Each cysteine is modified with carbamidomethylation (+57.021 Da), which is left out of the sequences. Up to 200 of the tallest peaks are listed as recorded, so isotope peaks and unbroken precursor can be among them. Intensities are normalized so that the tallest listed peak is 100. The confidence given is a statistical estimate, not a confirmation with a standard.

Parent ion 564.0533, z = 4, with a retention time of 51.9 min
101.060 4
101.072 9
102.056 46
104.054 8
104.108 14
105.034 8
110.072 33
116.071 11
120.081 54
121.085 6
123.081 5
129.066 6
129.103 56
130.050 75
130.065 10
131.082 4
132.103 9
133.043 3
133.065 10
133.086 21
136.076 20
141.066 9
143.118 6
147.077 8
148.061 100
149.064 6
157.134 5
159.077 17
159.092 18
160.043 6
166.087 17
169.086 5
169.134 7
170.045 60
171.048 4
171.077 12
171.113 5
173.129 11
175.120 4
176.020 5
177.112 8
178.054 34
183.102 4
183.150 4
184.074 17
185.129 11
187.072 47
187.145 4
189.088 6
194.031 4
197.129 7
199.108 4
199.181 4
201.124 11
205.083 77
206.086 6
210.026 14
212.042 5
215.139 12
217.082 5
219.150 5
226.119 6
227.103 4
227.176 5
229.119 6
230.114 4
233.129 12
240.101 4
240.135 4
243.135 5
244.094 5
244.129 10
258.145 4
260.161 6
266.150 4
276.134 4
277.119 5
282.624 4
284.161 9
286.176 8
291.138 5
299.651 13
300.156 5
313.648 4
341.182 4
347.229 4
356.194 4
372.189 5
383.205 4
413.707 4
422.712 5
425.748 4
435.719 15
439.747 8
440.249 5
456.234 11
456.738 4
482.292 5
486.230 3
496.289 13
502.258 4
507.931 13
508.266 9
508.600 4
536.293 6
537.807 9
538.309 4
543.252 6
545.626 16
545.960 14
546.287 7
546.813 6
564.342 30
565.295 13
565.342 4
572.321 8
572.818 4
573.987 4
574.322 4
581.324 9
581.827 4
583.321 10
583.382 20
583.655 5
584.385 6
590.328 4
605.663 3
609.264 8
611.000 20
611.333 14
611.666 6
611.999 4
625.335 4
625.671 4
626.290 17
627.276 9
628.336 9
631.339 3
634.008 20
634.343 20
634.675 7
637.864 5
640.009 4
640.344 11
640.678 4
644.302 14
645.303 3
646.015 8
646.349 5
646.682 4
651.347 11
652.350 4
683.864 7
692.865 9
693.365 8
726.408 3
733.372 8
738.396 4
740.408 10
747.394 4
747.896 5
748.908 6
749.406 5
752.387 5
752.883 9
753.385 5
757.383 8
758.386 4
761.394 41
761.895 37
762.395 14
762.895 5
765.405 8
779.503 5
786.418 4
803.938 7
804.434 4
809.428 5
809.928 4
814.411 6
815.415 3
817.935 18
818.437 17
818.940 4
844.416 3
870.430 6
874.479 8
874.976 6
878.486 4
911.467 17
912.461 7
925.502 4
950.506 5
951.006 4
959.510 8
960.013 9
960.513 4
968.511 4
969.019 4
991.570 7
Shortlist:
1. KDQNGTISAAELRHLLTSLGE, confident, 99%
Mods: none
Calculated monoisotopic mass: 2252.1761 Da
Precursor error: +3.6 ppm
Backbone bonds with an ion: 14 of 20
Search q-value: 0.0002
Order taken from the database: K1-D2, A9-R13, T17-S18
Peak assignments:
ion	m/z
y(1)	148.061
y(2)	205.083
y(1)-H2O	130.050
y(2)-H2O	187.072
immonium E	102.056
b(14)^2	761.394
b(14)^2 iso1	761.895
immonium H	110.072
b(15)^2	817.935
b(6)-H2O	626.290
b(15)^2 iso1	818.437
b(15)^3	545.626
b(15)^3 iso1	545.960
b(6)	644.302
b(14)^2 iso2	762.395
b(14)^3	507.931
b(16)^3	583.321
b(2)	244.129
immonium Q	101.072
b(14)-NH3^2	752.883
b(13)^2	692.865
b(18)-H2O^2 iso1	960.013
b(14)^3 iso1	508.266
b(6)-NH3	627.276
b(18)^3	646.015
b(13)^2 iso1	693.365
b(18)-H2O^2	959.510
b(7)	757.383
b(16)^2	874.479
b(13)-H2O^2	683.864
y(2) iso1	206.086
b(16)^2 iso1	874.976
b(5)	543.252
y(1) iso1	149.064
int ELRH	536.293
y(14)^2	748.908
b(2)-H2O	226.119
b(14)-H2O^2	752.387
b(18)^3 iso1	646.349
b(16)^3 iso1	583.655
b(14)-NH3^2 iso1	753.385
b(3)	372.189
y(3)-H2O	300.156
b(8)^2	422.712
b(15)-NH3^2	809.428
y(14)^2 iso1	749.406
b(14)^2 iso3	762.895
b(18)^2	968.511
int SLG-H2O	240.135
b(15)-NH3^2 iso1	809.928
b(18)^3 iso2	646.682
b(8)-H2O^2	413.707
int SAA	230.114
b(6)-H2O^2	313.648
b(18)^2 iso1	969.019
int SLG	258.145
b(14)^3 iso2	508.600
b(2)-NH3	227.103
b(18)-H2O^2 iso2	960.513
b(15)^2 iso2	818.940
b(7) iso1	758.386
b(8)	844.416
b(6) iso1	645.303
b(4)	486.230

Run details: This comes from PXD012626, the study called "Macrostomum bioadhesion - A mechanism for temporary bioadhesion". The sample was prepared from Macrostomum lignano. Conditions of this sample: strain: DV1; material: tail tissue; extract: deglycosylated. Protein cleavage by Lys-N. Mass spectrometer Q Exactive, fragmentation HCD.